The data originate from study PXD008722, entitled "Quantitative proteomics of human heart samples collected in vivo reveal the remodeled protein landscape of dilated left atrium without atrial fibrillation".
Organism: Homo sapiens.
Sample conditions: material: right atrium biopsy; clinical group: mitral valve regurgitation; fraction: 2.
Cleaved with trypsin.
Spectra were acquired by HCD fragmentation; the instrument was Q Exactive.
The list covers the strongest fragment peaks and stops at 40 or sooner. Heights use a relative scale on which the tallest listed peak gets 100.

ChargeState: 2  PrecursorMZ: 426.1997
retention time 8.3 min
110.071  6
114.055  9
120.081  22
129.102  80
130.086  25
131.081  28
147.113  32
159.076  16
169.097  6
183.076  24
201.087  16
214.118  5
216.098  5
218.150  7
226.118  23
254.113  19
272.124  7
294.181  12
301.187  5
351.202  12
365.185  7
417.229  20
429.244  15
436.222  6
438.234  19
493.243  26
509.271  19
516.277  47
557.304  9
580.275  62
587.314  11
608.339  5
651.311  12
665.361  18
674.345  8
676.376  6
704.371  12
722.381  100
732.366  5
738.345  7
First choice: (ac)-ASASGAM(ox)AK (very strong, 99%)
Monoisotopic mass: 850.3855 Da | Matched intensity: 56% | Source protein: Vesicle-associated membrane protein-associated protein A (VAPA, Q9P0L0) | Protein positions: 2-10 | Taxon: Homo sapiens | Precursor neutral mass: 850.385 Da
Identified fragments:
b1 114.055
y1-H2O 129.102
y1-NH3 130.086
y1 147.113
b2-H2O 183.076
b2 201.087
internal ASG 216.098
y2 218.150
b3-H2O 254.113
b3 272.124
y3-CH4SO 301.187
y3 365.185
y5-CH4SO 429.244
y4 436.222
y5 493.243
y6-CH4SO 516.277
y6 580.275
y7-CH4SO 587.314
y7 651.311
y8-CH4SO 674.345
y8 738.345